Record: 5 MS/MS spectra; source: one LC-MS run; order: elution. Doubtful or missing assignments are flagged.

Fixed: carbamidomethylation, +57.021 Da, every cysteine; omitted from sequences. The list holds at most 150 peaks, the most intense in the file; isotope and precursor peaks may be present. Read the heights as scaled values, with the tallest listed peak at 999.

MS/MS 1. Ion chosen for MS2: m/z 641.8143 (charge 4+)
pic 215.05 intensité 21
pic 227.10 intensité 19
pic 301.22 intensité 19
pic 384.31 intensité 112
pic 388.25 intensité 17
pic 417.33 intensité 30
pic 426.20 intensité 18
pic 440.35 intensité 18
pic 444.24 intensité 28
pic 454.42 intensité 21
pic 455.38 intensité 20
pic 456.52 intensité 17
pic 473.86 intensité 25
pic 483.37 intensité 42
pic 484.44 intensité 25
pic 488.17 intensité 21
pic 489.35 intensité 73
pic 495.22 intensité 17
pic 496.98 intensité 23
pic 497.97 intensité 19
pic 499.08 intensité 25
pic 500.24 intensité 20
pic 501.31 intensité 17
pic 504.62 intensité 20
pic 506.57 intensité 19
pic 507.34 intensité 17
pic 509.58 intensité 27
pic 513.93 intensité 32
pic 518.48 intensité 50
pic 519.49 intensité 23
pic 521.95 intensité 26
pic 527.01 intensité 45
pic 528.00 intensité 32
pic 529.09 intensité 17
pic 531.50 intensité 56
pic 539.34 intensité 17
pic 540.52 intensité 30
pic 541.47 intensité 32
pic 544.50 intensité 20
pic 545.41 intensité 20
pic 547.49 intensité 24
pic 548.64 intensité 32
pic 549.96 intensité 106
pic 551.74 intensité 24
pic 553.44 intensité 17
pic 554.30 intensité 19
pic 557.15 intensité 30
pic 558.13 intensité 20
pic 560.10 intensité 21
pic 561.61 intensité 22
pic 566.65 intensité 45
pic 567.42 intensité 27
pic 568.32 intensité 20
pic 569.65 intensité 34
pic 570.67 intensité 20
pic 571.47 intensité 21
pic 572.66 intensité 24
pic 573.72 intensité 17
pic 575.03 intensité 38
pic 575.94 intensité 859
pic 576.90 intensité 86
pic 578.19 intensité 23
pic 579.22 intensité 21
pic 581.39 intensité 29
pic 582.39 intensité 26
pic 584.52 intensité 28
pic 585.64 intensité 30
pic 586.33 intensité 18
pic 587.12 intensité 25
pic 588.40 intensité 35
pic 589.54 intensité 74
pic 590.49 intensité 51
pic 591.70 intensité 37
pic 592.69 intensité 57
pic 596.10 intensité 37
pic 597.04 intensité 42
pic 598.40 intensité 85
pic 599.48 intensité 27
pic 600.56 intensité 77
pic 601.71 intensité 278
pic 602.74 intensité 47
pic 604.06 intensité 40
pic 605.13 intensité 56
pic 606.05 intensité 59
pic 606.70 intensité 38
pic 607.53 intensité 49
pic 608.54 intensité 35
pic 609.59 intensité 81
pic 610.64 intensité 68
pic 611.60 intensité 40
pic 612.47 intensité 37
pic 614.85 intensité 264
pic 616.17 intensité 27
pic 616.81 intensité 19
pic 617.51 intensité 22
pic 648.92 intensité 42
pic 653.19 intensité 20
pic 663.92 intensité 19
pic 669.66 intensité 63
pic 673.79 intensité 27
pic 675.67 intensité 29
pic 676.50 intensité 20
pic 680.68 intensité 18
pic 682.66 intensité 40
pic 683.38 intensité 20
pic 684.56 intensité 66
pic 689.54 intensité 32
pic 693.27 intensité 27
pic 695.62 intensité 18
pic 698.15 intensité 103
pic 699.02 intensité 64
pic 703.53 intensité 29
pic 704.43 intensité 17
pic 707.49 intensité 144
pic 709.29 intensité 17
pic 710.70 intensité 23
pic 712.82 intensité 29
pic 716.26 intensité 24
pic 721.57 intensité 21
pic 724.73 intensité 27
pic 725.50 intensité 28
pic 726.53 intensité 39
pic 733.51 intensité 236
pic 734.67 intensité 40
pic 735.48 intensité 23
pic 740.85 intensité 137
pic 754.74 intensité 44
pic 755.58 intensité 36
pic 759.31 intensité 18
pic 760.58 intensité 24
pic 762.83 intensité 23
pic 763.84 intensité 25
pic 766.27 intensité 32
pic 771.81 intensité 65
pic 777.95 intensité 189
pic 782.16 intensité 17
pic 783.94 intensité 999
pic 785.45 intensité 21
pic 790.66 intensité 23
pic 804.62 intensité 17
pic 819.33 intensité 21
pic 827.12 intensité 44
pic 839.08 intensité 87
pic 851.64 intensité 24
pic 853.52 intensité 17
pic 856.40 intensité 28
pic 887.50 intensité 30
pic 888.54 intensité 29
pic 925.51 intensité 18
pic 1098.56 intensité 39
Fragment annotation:
  549.96 y11++
  698.15 b13++
  887.50 y9
  1098.56 y11
Candidate: REHANIDAQSGSQ(deam)APNPSTTISPGK [0.30]; alternatively REHAN(deam)IDAQSGSQAPNPSTTISPGK [0.25]; alternatively REHANIDAQ(deam)SGSQAPNPSTTISPGK [0.15]; alternatively REHANIDAQSGSQAPN(deam)PSTTISPGK [0.10]
The peaks do not settle the modification site.

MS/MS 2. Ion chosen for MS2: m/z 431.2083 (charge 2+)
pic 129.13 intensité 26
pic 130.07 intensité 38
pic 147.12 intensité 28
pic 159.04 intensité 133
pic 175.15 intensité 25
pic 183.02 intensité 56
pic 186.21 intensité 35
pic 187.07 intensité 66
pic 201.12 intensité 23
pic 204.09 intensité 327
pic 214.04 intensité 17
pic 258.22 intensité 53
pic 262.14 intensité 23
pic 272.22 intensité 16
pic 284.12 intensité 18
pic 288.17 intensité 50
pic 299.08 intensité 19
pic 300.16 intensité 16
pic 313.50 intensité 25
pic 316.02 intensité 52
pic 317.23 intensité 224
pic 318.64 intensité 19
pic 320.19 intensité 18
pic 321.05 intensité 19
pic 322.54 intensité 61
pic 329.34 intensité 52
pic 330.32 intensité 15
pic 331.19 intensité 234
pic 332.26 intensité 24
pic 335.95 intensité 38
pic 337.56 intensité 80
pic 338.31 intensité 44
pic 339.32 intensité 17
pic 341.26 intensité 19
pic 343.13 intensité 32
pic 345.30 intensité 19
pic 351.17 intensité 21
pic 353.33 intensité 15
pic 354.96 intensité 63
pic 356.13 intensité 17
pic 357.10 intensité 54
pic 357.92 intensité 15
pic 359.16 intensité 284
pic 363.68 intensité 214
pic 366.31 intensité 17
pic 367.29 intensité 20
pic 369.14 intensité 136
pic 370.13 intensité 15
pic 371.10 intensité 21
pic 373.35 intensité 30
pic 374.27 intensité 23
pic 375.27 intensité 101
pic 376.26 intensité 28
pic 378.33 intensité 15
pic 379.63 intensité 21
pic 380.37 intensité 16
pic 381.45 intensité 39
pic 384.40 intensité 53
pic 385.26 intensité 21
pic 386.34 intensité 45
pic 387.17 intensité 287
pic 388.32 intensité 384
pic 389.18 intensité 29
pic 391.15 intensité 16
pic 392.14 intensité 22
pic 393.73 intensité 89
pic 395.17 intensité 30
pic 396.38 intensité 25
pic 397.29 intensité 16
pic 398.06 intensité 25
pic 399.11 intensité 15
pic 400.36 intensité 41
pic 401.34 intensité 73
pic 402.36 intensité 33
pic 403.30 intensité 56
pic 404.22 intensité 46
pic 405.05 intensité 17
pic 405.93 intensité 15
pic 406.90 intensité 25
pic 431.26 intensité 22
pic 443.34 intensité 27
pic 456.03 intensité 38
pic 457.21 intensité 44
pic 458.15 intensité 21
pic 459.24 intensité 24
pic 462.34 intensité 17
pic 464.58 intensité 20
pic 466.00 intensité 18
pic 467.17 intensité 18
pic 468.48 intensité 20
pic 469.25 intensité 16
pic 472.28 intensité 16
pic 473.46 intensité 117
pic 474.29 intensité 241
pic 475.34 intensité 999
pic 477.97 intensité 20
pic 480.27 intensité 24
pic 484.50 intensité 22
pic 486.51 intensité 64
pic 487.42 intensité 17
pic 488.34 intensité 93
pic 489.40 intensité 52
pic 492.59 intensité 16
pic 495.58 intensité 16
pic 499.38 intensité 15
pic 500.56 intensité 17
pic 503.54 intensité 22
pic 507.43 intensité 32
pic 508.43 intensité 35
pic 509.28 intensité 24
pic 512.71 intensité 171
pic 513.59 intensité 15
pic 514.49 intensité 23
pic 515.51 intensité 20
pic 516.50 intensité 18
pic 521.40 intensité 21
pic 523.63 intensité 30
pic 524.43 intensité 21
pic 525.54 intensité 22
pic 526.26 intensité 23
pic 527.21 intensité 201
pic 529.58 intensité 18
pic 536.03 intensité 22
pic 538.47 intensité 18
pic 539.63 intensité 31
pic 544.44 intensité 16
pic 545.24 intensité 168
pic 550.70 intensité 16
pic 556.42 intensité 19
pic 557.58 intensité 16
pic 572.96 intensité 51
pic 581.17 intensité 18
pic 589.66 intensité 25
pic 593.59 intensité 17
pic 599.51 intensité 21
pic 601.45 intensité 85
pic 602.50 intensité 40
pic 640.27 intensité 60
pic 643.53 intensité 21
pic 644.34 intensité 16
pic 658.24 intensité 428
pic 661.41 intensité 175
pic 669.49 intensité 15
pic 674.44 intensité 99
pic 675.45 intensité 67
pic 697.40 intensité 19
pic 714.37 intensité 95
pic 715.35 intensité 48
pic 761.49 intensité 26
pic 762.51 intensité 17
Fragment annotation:
  129.13 y1-H2O
  147.12 y1
  159.04 imm W
  201.12 b2
  204.09 y2
  317.23 y3
  331.19 y6++
  359.16 a3
  369.14 b3-H2O
  370.13 b3-H2O 13C
  387.17 b3
  388.32 y4
  389.18 y4 13C
  474.29 b4
  475.34 y5
  527.21 b5-H2O
  545.24 b5
  640.27 b6-H2O
  658.24 b6
  661.41 y6
Candidate: (fo)-GDWSALGK [0.90]
Modified residues: formylation on the N-terminus; Error: -0.9 ppm; Explained intensity: 50%; Residues the ladder does not order: G1-D2

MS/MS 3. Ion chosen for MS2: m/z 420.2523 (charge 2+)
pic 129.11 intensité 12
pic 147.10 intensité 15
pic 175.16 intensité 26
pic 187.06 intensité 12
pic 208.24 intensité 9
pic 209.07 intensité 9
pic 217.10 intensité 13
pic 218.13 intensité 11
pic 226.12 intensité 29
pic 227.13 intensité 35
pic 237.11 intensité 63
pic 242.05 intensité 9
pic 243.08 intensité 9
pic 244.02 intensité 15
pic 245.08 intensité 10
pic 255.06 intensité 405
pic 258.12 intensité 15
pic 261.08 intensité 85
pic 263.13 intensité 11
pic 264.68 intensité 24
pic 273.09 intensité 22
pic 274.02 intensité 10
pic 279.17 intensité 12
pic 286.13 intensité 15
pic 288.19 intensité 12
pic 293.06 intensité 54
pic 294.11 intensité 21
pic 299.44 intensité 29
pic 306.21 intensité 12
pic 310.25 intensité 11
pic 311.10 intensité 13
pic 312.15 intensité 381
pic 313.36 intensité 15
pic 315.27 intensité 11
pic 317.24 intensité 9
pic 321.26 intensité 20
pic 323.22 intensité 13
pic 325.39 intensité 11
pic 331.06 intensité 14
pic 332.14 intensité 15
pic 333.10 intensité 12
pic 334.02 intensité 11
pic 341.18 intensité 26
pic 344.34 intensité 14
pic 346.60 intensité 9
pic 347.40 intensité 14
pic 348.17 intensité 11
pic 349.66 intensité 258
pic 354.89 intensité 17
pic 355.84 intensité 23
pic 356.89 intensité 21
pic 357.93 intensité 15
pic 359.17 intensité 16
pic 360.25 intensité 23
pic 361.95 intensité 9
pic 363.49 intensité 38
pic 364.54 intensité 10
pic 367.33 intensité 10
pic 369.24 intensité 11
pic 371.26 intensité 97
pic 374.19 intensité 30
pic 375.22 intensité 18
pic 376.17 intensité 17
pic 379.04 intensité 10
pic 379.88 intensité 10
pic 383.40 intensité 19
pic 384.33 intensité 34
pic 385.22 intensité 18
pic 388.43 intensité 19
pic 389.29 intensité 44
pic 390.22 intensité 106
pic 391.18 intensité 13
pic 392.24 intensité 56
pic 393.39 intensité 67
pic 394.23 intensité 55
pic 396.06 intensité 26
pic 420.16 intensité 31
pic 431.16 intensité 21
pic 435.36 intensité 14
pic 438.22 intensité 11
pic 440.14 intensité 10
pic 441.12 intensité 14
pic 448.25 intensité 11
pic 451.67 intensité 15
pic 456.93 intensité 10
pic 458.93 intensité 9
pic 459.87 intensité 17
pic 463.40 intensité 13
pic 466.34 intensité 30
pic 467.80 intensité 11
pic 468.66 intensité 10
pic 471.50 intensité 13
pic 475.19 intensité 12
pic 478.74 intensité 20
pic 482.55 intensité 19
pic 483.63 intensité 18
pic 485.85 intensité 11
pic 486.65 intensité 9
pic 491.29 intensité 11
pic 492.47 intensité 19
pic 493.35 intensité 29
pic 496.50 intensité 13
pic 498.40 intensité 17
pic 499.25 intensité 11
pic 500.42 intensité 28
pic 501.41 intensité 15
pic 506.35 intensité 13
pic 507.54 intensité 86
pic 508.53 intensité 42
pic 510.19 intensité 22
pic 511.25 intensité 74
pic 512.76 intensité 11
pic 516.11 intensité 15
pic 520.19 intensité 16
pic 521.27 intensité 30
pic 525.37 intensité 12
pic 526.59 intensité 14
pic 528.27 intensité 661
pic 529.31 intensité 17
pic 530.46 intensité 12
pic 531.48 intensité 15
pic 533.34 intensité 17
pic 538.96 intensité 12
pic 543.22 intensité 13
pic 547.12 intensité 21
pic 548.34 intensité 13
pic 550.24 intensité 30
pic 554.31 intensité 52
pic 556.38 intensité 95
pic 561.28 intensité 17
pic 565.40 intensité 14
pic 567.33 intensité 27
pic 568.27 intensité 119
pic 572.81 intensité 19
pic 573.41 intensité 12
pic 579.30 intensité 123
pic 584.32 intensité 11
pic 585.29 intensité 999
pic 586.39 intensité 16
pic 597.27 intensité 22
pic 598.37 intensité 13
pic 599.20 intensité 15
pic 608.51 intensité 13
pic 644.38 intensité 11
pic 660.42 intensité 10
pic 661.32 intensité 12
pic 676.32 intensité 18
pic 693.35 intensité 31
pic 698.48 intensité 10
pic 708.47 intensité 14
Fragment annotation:
  227.13 a2
  237.11 b2-H2O
  255.06 b2
  261.08 y2
  312.15 b3
  349.66 y7++
  374.19 y3
  431.16 y4
  466.34 b5
  511.25 y5-NH3
  528.27 y5
  529.31 y5 13C
  567.33 y6-H2O
  568.27 y6-NH3
  579.30 b6
  585.29 y6
  586.39 y6 13C
  693.35 b7
Candidate: (fo)-ILGPGLNK [0.85]
Modified residues: formylation on the N-terminus; Error: -1.4 ppm; Explained intensity: 56%; Residues the ladder does not order: none

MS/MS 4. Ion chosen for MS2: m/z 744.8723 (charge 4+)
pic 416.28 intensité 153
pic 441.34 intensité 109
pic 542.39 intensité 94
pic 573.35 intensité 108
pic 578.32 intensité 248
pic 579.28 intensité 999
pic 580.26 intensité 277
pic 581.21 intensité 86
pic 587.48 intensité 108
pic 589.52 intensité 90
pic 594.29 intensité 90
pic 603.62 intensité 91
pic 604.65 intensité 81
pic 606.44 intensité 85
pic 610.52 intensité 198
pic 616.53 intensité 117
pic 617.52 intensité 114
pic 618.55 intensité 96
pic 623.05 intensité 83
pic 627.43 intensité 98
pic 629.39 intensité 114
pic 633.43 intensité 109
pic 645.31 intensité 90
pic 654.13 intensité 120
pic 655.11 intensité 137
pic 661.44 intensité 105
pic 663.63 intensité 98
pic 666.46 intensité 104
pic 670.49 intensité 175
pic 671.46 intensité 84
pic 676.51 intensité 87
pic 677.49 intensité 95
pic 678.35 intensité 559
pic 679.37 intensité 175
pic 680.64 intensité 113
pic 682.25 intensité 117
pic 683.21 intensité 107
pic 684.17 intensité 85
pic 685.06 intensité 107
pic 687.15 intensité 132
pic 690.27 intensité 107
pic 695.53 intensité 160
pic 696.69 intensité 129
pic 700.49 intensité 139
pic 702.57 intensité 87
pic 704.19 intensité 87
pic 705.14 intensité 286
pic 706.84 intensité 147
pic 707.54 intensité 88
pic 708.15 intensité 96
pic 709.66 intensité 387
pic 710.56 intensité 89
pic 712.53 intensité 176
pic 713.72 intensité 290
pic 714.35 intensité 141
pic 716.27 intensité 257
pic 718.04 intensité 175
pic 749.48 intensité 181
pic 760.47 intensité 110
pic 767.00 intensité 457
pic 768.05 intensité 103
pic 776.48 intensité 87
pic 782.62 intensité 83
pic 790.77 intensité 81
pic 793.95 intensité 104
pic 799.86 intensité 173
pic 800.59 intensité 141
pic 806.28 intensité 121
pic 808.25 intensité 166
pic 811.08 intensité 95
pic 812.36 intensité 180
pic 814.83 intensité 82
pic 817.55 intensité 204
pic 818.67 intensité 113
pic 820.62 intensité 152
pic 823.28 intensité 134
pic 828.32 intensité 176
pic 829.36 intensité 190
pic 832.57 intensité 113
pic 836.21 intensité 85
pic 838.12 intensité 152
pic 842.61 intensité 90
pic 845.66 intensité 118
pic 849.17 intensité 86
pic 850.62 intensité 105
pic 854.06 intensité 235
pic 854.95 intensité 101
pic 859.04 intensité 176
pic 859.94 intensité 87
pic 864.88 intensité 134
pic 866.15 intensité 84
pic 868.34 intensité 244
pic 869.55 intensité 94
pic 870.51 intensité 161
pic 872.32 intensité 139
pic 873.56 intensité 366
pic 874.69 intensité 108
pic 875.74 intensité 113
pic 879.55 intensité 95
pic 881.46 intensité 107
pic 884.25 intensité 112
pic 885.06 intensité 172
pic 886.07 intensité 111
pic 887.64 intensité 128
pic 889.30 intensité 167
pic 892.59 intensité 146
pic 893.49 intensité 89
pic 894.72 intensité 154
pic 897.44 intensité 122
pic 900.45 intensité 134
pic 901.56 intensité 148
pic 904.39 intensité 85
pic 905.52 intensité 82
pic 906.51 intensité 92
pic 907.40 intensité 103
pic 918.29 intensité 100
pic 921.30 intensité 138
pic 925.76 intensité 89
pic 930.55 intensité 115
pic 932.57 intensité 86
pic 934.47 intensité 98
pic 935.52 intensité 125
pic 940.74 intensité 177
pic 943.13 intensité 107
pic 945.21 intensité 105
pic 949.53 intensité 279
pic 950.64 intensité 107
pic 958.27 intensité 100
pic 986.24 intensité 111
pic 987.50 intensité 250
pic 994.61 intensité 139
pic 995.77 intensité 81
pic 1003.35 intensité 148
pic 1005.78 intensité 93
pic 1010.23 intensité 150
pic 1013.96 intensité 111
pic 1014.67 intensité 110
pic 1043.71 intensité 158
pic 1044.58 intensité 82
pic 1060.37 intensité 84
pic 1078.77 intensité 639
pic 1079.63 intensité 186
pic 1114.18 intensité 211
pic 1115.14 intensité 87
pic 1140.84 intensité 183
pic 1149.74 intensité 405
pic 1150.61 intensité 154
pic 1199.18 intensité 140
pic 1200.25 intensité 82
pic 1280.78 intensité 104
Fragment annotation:
  416.28 y3
  579.28 y4
  580.26 y4 13C
  670.49 b6
  671.46 b6 13C
  678.35 y5
  679.37 y5 13C
  749.48 y6
  817.55 b7 or b14++
  820.62 y7
  949.53 y8 or b16++
  1078.77 b18++ or y9
  1114.18 b19++
  1149.74 b20++
  1280.78 b22++
Candidate: IPLSVCFPEYKGQNTYEEAAVYIQR at M+1 [0.99]
Modified residues: only the fixed ones; Explained intensity: 21%; Residues the ladder does not order: I1-C6, F7-E18, I23-R25

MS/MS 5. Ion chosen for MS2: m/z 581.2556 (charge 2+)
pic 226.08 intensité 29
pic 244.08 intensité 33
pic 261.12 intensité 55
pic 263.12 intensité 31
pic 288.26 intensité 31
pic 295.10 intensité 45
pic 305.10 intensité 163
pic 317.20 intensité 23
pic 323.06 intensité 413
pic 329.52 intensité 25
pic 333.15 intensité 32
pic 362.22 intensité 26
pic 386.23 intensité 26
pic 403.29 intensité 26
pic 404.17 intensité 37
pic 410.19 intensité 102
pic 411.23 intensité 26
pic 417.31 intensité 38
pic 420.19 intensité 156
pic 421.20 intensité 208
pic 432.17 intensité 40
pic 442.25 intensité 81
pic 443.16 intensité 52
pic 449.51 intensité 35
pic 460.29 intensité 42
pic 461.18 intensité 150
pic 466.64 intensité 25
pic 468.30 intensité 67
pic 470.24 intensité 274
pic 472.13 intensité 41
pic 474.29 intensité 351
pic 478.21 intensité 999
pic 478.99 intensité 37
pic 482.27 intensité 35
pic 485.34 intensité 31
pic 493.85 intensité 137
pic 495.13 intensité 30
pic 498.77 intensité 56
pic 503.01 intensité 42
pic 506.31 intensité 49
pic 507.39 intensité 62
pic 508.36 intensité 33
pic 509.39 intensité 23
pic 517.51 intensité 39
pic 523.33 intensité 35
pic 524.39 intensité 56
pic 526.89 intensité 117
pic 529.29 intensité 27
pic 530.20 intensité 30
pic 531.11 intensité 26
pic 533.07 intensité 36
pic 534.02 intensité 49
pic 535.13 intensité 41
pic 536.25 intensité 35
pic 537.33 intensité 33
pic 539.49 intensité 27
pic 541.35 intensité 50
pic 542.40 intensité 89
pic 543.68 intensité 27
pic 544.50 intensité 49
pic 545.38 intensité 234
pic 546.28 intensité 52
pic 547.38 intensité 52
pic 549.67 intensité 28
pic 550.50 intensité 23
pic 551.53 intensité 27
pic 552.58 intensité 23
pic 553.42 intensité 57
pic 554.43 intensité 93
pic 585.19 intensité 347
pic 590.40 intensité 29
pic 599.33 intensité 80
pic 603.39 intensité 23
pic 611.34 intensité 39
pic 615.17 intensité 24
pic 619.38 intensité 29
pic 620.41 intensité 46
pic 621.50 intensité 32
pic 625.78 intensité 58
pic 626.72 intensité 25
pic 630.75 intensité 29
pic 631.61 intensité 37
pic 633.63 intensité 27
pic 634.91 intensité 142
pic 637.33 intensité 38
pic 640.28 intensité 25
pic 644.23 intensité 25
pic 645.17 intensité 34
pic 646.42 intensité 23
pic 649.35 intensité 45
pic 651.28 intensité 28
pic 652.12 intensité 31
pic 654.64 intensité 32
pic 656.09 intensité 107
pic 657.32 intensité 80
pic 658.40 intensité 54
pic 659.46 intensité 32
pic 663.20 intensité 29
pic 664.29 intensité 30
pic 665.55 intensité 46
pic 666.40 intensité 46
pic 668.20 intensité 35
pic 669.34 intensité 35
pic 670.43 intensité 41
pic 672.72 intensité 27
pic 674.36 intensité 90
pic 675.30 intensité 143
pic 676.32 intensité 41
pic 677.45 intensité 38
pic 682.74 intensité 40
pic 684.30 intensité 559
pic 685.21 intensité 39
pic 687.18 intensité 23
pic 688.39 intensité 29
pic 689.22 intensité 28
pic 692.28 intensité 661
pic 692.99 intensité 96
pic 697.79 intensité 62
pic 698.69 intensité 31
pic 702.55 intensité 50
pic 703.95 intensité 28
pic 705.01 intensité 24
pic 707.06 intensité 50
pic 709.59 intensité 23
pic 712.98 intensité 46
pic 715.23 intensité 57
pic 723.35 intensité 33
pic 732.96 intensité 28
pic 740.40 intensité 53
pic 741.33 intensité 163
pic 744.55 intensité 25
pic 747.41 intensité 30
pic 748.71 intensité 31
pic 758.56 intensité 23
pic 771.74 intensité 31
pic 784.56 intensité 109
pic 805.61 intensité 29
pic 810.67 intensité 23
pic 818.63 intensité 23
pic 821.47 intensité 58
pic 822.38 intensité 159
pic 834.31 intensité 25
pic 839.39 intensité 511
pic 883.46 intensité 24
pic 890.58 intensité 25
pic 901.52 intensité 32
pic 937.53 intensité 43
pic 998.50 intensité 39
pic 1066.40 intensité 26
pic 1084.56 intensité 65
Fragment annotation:
  261.12 y2
  295.10 a2
  305.10 b2-H2O
  323.06 b2
  420.19 y7++
  421.20 y3
  442.25 a3
  461.18 y4-NH3
  470.24 b3
  478.21 y4
  493.85 y8++
  585.19 b4
  674.36 y6-H2O
  675.30 y6-NH3
  676.32 y6-NH3 13C
  684.30 b5
  685.21 b5 13C
  692.28 y6
  723.35 b6-H2O
  741.33 b6
  822.38 y7-NH3
  839.39 y7
Candidate: (fo)-FFFDVGCNK [0.90]
Modified residues: formylation on the N-terminus; Error: +0.5 ppm; Explained intensity: 49%; Residues the ladder does not order: N8-K9

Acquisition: The study covers Mus musculus and Rattus norvegicus. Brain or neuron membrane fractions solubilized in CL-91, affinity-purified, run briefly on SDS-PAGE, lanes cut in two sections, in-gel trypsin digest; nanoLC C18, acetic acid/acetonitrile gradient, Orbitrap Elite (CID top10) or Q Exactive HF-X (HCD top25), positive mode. Sample details: material: brain membrane fraction; treatment: affinity purification with anti-GBRG2; method: Orbitrap Elite, CID top10. Protein digestion was performed with trypsin. Note that fragmentation was by CID. MS2 resolution: low (0.5 m/z tolerance).